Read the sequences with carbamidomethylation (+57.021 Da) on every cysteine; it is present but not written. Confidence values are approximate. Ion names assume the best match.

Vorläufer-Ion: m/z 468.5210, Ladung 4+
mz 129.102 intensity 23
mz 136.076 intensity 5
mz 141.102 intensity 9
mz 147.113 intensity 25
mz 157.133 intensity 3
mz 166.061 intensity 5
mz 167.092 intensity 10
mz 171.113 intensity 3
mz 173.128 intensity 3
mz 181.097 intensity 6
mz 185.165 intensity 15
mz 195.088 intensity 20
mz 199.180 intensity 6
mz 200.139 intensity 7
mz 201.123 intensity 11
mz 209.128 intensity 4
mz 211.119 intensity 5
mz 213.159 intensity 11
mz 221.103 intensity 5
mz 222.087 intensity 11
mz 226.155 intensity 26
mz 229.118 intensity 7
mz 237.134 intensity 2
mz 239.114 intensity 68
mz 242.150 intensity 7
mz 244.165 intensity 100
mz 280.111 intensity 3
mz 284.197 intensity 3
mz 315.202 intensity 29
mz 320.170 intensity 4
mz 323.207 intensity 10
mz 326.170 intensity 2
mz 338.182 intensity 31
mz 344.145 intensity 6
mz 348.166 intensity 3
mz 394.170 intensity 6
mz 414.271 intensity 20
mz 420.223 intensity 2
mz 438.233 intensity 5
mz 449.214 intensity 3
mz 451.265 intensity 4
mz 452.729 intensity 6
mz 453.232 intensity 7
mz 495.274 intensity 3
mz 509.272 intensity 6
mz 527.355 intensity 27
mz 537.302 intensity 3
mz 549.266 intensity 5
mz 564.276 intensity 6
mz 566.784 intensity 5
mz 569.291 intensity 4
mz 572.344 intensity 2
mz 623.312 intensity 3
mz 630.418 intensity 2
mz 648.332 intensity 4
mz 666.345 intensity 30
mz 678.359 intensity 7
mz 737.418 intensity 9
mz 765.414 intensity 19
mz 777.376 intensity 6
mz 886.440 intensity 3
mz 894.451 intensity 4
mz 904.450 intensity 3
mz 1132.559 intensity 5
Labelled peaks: 129.102 (y1-H2O) | 147.113 (y1) | 171.113 (VA internal) | 185.165 (VI-CO internal) | 201.123 (VE-CO internal) | 211.119 (a2) | 213.159 (VI internal) | 221.103 (b2-H2O) | 226.155 (y2-H2O) | 229.118 (VE internal) | 237.134 (HV internal) | 239.114 (b2) | 244.165 (y2) | 284.197 (LVA internal) | 315.202 (y3) | 320.170 (b3-H2O) | 323.207 (PPK internal) | 326.170 (VEP internal) | 338.182 (b3) | 344.145 (DLD internal) | 414.271 (y4) | 438.233 (PPKD internal) | 449.214 (b4-H2O) | 452.729 (b8^2) | 509.272 (b9^2) | 527.355 (y5) | 564.276 (b5) | 566.784 (b10^2) | 569.291 (PKDLD internal) | 666.345 (PPKDLD internal) | 886.440 (b8-H2O) | 904.450 (b8) | 1132.559 (b10)
Potential peptides:
* THVEPPKDLDVILVAPK [near certain]
Molecular formula: C86H143N21O25
Intensity explained: 73%
Bonds covered: 11 of 16
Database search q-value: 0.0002
Protein's organism: Saccharomyces cerevisiae

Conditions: This sample is of Saccharomyces cerevisiae origin. Sample conditions: medium: YPD. Digest: trypsin. The instrument used was Q Exactive HF.